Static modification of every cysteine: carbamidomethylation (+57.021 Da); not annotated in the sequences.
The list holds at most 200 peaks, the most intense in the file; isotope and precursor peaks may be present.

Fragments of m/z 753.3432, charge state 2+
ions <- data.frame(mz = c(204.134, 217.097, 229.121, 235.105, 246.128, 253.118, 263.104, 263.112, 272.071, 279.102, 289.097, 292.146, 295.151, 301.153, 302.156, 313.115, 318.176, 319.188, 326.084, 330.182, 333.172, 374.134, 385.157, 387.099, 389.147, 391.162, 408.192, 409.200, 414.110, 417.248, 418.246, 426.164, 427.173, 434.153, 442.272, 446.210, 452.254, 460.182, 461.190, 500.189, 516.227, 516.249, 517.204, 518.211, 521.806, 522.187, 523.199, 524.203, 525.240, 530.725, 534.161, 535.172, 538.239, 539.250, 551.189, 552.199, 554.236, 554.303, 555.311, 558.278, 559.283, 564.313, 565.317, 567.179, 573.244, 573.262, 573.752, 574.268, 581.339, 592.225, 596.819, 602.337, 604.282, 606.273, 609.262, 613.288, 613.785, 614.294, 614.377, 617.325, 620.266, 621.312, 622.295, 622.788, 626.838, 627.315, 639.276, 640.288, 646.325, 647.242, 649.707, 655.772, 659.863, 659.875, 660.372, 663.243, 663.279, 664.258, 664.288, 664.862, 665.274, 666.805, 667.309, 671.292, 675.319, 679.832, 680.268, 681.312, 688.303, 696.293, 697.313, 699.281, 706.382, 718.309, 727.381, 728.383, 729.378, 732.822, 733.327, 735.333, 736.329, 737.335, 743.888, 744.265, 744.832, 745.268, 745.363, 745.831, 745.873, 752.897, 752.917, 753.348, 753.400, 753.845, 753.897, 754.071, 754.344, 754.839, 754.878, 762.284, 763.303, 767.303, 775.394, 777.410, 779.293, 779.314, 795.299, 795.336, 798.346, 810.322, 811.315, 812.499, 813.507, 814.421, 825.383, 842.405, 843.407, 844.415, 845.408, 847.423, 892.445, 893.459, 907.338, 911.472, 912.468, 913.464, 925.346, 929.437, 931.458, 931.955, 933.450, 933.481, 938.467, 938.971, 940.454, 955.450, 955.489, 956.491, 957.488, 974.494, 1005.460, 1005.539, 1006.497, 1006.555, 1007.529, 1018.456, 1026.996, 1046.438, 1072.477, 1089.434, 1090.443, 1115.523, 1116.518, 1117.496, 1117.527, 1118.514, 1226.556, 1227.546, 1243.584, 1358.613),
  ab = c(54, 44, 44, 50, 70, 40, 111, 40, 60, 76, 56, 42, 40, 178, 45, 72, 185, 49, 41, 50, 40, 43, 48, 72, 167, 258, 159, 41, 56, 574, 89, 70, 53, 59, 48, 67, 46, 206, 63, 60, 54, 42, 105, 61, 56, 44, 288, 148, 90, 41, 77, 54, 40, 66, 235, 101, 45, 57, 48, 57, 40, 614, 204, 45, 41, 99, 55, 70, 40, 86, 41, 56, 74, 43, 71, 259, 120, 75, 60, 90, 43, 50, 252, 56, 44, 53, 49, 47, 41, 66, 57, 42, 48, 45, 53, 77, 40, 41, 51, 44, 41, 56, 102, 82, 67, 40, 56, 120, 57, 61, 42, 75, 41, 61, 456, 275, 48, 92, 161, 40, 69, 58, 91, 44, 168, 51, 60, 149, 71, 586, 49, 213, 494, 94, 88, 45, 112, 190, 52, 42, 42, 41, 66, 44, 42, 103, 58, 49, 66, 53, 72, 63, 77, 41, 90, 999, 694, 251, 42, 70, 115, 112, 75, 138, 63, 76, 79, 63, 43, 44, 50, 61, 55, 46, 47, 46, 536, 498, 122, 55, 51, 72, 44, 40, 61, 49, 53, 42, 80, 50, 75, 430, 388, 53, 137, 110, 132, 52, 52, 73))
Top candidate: unknown

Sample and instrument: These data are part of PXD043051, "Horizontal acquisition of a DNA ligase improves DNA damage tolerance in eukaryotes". Sample species: Adineta vaga. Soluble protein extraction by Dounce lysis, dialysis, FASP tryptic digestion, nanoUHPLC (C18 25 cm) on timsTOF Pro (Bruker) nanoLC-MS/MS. Enzyme used for proteolysis: trypsin. Acquisition was done on timsTOF Pro.